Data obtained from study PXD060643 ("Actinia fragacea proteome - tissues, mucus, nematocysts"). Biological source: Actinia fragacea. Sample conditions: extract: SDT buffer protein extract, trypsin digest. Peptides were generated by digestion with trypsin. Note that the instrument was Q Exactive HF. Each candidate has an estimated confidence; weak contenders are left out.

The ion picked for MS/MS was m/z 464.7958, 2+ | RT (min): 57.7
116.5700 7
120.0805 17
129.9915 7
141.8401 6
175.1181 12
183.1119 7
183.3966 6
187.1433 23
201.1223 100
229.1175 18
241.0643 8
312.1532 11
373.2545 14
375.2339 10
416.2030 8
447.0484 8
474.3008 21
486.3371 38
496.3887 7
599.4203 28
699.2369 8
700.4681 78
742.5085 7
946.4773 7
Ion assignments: 175.12 = y1, 201.12 = a2, 229.12 = b2, 312.15 = b3-H2O, 373.25 = y3, 486.34 = y4, 599.42 = y5, 700.47 = y6
Putative peptide: DITLLVVR (almost certain)
Modified residues: none
Monoisotopic mass: 927.5753 Da
Precursor mass error: +1.9 ppm
Share of listed intensity explained: 66%
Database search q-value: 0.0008
Protein match: Protein scribble homolog (LOC116293185, A0A6P8HJ82)
Location: 756-763